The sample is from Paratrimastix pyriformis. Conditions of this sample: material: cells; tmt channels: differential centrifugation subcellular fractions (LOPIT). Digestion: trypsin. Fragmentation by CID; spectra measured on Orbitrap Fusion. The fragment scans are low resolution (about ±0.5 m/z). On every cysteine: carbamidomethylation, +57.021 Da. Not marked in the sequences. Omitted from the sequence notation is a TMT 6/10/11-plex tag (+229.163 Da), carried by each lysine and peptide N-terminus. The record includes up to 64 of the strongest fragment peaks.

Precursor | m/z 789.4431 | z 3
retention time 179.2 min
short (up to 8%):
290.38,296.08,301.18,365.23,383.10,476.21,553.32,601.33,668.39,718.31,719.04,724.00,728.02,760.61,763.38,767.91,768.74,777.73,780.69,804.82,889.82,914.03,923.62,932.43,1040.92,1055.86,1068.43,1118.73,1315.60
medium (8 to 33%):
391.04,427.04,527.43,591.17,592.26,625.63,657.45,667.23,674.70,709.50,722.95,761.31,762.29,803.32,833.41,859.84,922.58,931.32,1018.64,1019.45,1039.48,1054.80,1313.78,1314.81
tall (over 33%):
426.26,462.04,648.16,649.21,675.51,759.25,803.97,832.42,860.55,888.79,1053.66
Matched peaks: 476.21 -> y(3), 591.17 -> y(4), 296.08 -> y(4)^2, 648.16 -> y(5), 761.31 -> y(6), 832.42 -> y(7), 931.32 -> y(8), 1018.64 -> y(9), 1313.78 -> y(12), 657.45 -> y(12)^2, 722.95 -> y(13)^2, 426.26 -> b(2), 391.04 -> b(5)^2, 922.58 -> b(7), 1053.66 -> b(8), 527.43 -> b(8)^2, 625.63 -> b(10)^2, 674.70 -> b(11)^2, 767.91 -> b(13)^2, 803.97 -> b(14)^2, 859.84 -> b(15)^2, 888.79 -> b(16)^2, 1039.48 -> b(18)^2, 709.50 -> b(12)-18^2, 301.18 -> a(1), 592.26 -> y(4) M+1, 649.21 -> y(5) M+1, 833.41 -> y(7) M+1, 923.62 -> b(7) M+1, 932.43 -> y(8) M+1, 1054.80 -> b(8) M+1, 1314.81 -> y(12) M+1
Peptide: VPLQLAAMPVVSVALGDWDR
Probability: 99%
Could also be: none
PTMs: only the fixed ones
Elemental formula: C105[13C]4H177N26[15N]O29S
Theoretical neutral mass: 2365.3031 Da
Intensity explained: 62%
Backbone bonds with an ion: 13 of 19
Source protein: Uncharacterized protein (PAPYR_3552, A0ABQ8ULW4)
Species: Paratrimastix pyriformis
Residues the ladder does not order: V1-P2, L3-L5, P9-V10, D19-R20